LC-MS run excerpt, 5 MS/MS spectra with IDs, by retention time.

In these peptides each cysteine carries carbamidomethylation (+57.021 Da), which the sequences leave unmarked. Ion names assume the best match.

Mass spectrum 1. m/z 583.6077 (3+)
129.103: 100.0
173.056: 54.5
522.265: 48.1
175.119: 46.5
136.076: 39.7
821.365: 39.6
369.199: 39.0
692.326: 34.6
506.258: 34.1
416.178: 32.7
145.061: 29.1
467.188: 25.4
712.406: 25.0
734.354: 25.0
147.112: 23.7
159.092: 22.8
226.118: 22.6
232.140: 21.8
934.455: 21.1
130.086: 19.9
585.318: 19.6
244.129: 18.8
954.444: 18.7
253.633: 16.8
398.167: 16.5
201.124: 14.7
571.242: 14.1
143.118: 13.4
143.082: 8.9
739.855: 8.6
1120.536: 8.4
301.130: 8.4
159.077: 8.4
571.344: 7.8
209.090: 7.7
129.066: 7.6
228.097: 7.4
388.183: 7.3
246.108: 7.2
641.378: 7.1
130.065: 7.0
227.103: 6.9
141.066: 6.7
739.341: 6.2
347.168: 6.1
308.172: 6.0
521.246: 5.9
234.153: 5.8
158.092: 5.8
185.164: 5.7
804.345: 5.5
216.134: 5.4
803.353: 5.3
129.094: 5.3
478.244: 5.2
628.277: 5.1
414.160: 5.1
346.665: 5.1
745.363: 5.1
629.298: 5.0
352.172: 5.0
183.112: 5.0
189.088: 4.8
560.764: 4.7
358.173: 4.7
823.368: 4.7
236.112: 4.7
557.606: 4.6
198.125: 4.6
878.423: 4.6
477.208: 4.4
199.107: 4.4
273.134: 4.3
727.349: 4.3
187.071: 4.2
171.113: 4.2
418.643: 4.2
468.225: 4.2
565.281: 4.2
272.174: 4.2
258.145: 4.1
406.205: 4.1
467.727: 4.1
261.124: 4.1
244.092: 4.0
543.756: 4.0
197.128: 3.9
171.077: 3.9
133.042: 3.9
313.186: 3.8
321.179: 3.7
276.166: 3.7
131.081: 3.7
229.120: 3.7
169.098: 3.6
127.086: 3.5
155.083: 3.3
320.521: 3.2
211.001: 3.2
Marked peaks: {"y1 +R": 175.12, "y2 +G": 232.14, "y3 +H": 369.20, "y4 +H": 506.26, "y4(2+)": 253.63, "y6 +GE": 692.33, "y6(2+)": 346.67, "y7 +E": 821.37, "y8 +L": 934.46, "y8(2+)": 467.73, "y9 +W": 1120.54, "y9(2+)": 560.76, "y12(2+) +DKN": 739.34, "b1 +[Carbamyl]-E": 173.06, "b5": 629.30, "y1-NH3": 158.09, "y3-NH3": 352.17, "y7-H2O": 803.35, "y7-NH3": 804.35, "a1": 145.06, "a2": 244.13, "internal-DKN": 358.17, "imm W": 159.09, "y8(2+)+i": 468.23}
Peptide matches:
1. [Carbamyl]-EVDKNWLEGEHHGR | almost certain
Modifications: carbamylation on the N-terminus; Monoisotopic mass: 1747.8026 Da; Mass error: -0.8 ppm; Backbone bonds with an ion: 10 of 13; Protein match: Vinexin (SORBS3, O60504); Species: Homo sapiens; Residues the ladder does not order: D3-N5, G9-E10

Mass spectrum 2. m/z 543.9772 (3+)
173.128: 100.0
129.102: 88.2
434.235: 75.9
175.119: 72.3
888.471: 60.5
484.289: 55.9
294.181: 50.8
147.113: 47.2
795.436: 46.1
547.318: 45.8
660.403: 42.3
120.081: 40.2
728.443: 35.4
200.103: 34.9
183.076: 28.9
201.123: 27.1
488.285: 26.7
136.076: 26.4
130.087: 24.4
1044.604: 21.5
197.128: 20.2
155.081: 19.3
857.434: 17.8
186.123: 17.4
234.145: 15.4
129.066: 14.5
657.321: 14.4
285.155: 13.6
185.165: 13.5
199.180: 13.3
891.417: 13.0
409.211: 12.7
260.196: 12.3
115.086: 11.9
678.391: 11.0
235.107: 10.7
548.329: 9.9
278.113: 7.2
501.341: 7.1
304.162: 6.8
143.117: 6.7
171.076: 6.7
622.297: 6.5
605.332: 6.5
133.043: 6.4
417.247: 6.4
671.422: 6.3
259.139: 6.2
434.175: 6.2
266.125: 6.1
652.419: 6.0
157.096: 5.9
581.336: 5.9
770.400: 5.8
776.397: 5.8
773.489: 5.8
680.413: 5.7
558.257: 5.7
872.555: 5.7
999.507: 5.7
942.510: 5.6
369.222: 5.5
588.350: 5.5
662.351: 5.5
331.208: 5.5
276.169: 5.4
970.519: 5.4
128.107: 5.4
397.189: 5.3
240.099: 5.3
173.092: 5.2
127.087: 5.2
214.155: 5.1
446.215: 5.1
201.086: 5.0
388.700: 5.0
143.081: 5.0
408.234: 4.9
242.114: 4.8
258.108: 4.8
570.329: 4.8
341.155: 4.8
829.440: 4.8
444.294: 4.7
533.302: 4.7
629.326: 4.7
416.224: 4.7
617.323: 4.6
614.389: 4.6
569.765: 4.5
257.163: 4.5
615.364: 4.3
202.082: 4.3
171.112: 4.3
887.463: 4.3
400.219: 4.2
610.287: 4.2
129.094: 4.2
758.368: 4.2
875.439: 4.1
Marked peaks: {"y1 +R": 175.12, "y2 +T": 276.17, "y4 +GT": 434.24, "y5 +I": 547.32, "y6 +L": 660.40, "y7 +I": 773.49, "y8 +V": 872.56, "y10 +GD": 1044.60, "y12(2+) +GK": 615.36, "b2 +TV": 201.12, "b8": 758.37, "b9 +V": 857.43, "b10 +I": 970.52, "y2-NH3": 259.14, "y4-H2O": 416.22, "b11-H2O(2+)": 533.30, "a2": 173.13, "a9": 829.44, "internal-AEG-H2O": 240.10, "internal-AEG": 258.11, "internal-KGDV": 400.22}
Peptide matches:
1. TVAEGKGDVILIGTTR | almost certain
Modifications: none; Monoisotopic mass: 1628.9097 Da; Mass error: +0.0 ppm; Backbone bonds with an ion: 10 of 15; Protein match: Echinoderm microtubule-associated protein-like 1 (EML1, O00423); Species: Homo sapiens; Residues the ladder does not order: T1-V2, A3-E4, G5-K6, G7-D8, G13-T14

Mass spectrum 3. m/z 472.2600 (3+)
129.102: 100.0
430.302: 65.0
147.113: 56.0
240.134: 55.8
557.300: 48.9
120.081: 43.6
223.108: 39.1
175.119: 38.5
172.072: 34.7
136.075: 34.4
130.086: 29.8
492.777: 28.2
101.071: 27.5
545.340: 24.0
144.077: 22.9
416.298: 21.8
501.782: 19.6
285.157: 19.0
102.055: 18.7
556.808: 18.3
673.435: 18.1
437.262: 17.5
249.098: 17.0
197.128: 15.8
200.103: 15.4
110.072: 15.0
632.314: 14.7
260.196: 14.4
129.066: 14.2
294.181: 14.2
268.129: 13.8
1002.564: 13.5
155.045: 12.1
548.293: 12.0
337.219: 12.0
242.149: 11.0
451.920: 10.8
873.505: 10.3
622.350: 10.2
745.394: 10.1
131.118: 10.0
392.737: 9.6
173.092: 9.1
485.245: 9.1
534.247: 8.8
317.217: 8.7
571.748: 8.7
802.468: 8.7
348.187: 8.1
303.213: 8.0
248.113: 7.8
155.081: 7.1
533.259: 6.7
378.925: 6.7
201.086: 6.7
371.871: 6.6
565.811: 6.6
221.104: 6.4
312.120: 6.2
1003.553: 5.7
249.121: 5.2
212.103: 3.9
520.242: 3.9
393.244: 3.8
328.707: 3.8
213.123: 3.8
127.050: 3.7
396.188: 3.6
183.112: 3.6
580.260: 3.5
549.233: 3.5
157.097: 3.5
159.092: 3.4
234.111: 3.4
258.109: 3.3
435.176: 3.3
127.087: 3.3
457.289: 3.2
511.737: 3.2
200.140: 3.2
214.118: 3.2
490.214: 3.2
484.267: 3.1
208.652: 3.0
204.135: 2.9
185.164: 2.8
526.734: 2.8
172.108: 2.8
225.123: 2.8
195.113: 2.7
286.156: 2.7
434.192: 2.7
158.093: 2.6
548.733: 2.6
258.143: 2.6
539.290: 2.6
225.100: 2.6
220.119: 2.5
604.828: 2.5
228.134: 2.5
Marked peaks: {"y1 +R": 175.12, "y2 +K": 303.21, "y3 +L": 416.30, "y3(2+)": 208.65, "y4 +E": 545.34, "y5 +K": 673.44, "y5(2+)": 337.22, "y7 +AE": 873.51, "y7(2+)": 437.26, "y8 +E": 1002.56, "y8(2+)": 501.78, "y9(2+) +Q": 565.81, "y10(2+) +L": 622.35, "b1 +[Carbamyl]-Q": 172.07, "b2 +L": 285.16, "y1-NH3": 158.09, "y3-NH3(2+)": 200.14, "y5-NH3(2+)": 328.71, "y6-H2O(2+)": 392.74, "y8-H2O(2+)": 492.78, "y9-H2O(2+)": 556.81, "y9-NH3(2+)": 557.30, "b2-NH3": 268.13, "b3-NH3": 396.19, "a1": 144.08, "imm Q": 101.07, "imm E": 102.06}
Peptide matches:
1. [Carbamyl]-QLQEAEKELKR | almost certain
Modifications: carbamylation on the N-terminus; Monoisotopic mass: 1413.7576 Da; Mass error: +0.4 ppm; Backbone bonds with an ion: 9 of 10; Protein match: Laminin subunit gamma-1 (LAMC1, P11047); Species: Homo sapiens; Residues the ladder does not order: A5-E6

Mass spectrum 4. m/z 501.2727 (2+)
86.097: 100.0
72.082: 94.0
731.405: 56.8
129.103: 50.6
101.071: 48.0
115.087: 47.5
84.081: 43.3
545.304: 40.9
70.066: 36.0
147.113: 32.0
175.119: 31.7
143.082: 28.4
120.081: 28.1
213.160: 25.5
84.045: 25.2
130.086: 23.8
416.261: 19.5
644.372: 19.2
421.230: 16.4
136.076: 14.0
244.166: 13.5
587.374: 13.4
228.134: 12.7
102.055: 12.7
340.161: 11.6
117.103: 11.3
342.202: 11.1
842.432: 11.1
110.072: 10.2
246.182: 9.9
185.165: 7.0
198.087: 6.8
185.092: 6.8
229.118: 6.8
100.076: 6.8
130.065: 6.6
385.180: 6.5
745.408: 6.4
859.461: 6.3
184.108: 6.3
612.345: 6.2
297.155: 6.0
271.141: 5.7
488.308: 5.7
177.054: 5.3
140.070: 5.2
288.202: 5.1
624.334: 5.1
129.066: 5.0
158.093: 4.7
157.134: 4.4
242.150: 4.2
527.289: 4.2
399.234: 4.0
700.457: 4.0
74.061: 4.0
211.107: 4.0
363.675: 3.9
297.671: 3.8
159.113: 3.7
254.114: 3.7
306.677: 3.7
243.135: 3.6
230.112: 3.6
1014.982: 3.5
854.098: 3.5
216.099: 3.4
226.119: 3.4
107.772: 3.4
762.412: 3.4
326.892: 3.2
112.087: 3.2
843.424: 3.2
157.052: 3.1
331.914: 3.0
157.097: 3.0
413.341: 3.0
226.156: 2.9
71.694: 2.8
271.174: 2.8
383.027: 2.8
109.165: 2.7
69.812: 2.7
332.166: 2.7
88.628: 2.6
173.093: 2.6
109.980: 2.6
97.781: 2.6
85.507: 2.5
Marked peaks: {"y1 +R": 175.12, "y2 +I": 288.20, "y3 +Q": 416.26, "y4 +E": 545.30, "y5 +V": 644.37, "y6 +S": 731.41, "y7 +Q": 859.46, "b1 +[Carbamyl]-V": 143.08, "b2 +Q": 271.14, "y1-NH3": 158.09, "y2-NH3": 271.17, "y3-NH3": 399.23, "y4-H2O": 527.29, "y7-NH3": 842.43, "y7-H2O(2+)": 421.23, "b2-NH3": 254.11, "b3-H2O": 340.16, "a1": 115.09, "internal-QS-H2O": 198.09, "internal-VE-H2O": 211.11, "internal-QS": 216.10, "internal-VE": 229.12, "internal-QI": 242.15, "imm V": 72.08, "imm E-H2O": 84.05, "imm L/I": 86.10, "imm Q": 101.07, "imm E": 102.06, "imm R-NH3": 112.09}
Peptide matches:
1. [Carbamyl]-VQSVEQIR | almost certain
Modifications: carbamylation on the N-terminus; Monoisotopic mass: 1000.5302 Da; Mass error: +0.7 ppm; Backbone bonds with an ion: 7 of 7; Residues the ladder does not order: none

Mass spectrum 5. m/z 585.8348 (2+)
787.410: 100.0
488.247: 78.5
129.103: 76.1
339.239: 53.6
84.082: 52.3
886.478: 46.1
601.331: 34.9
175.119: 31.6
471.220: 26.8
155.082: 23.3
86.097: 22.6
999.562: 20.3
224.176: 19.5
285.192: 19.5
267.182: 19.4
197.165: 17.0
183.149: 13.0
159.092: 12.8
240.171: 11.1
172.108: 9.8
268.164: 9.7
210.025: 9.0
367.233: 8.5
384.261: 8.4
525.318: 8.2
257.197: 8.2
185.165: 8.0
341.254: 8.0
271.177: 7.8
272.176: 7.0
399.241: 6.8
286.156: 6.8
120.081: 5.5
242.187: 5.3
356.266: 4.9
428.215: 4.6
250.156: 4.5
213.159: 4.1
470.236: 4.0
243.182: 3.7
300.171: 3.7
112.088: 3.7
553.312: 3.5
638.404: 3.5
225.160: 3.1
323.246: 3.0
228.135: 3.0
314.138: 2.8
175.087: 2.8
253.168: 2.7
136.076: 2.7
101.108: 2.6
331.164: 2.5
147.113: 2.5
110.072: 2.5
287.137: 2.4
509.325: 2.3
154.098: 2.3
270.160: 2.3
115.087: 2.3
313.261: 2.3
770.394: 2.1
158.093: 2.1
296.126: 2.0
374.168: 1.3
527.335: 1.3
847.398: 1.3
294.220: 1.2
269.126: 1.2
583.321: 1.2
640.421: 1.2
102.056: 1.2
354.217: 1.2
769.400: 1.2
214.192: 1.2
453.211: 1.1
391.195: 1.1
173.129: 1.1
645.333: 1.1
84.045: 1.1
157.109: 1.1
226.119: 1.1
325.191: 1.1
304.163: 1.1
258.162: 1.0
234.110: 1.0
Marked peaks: {"y1 +R": 175.12, "y2 +E": 304.16, "y3 +S": 391.20, "y4 +P": 488.25, "y5 +I": 601.33, "y6 +W": 787.41, "y7 +V": 886.48, "y8 +L": 999.56, "b1 +[Carbamyl]-K": 172.11, "b2 +L": 285.19, "b3 +V": 384.26, "y1-H2O": 157.11, "y1-NH3": 158.09, "y2-NH3": 287.14, "y3-NH3": 374.17, "y4-H2O": 470.24, "y4-NH3": 471.22, "y5-H2O": 583.32, "y6-H2O": 769.40, "b2-H2O": 267.18, "b2-NH3": 268.16, "b3-NH3": 367.23, "b4-NH3": 553.31, "a2": 257.20, "a3": 356.27, "internal-LV-CO": 185.17, "internal-LV": 213.16, "internal-VW-CO": 258.16, "internal-WI-CO": 272.18, "internal-VW": 286.16, "internal-PSE-H2O": 296.13, "internal-WI": 300.17, "internal-PSE": 314.14, "internal-LVW": 399.24, "imm E-H2O": 84.05, "imm K-NH3": 84.08, "imm L/I": 86.10, "imm K": 101.11, "imm E": 102.06, "imm R-NH3": 112.09, "imm W": 159.09}
Peptide matches:
1. [Carbamyl]-KLVWIPSER | almost certain
Modifications: carbamylation on the N-terminus; Monoisotopic mass: 1169.6557 Da; Mass error: -0.6 ppm; Backbone bonds with an ion: 8 of 8; Protein match: Myosin-10 (MYH10, P35580); Species: Homo sapiens; Residues the ladder does not order: none

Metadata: The sample was sourced from Homo sapiens. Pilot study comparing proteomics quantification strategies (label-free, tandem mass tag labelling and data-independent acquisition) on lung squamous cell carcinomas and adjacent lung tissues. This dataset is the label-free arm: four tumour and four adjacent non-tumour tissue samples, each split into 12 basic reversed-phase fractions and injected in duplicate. The sample: material: lung tissue; clinical group: adjacent non-tumor lung; method: label-free LC-MS/MS, Q Exactive, basic reversed-phase fractionation; fraction: bRPLC fraction 02. Peptides were produced with trypsin as the protease. MS/MS fragmentation: HCD.